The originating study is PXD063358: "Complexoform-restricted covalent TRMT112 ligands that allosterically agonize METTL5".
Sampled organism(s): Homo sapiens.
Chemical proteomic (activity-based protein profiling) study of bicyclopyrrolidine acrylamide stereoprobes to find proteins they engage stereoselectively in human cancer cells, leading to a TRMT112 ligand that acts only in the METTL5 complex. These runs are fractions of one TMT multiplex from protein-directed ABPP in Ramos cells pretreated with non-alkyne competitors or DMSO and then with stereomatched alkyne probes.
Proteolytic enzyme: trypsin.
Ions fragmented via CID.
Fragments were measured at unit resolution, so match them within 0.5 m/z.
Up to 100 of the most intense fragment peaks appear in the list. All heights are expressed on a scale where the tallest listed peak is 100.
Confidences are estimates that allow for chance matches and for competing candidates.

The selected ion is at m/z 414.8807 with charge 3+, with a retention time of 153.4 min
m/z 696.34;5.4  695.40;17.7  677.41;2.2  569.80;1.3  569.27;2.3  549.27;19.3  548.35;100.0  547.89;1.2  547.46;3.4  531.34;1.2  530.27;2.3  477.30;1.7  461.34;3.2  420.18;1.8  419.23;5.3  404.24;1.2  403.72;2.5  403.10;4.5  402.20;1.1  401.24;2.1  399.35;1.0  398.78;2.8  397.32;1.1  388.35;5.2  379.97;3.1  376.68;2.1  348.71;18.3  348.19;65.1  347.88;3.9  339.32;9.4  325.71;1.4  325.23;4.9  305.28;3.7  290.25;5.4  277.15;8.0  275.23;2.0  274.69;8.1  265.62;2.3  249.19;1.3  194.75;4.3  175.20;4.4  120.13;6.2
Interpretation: DK[TMTpro]FEEDR
Reliability: good, 85%
Other contenders: [TMTpro]-VEYQEDR, speculative, 10%
More than one peptide fits the precursor and some of the fragments.
Formula: C47[13C]7H84N12[15N]2O19
Theoretical neutral mass: 1241.6213 Da
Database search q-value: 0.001
From protein: Acetyl-CoA carboxylase 1 (ACACA, Q13085)
Taxon: Homo sapiens
Assignments (top candidate):
- 120.13: Imm-F
- 175.20: y1
- 274.69: y4^2+ or b2^2+
- 290.25: y2
- 339.32: y5-18^2+ or b3-18^2+
- 348.19: y5^2+
- 401.24: y3-18
- 419.23: y3
- 420.18: y3 iso1
- 548.35: y4 or b2
- 695.40: y5 or b3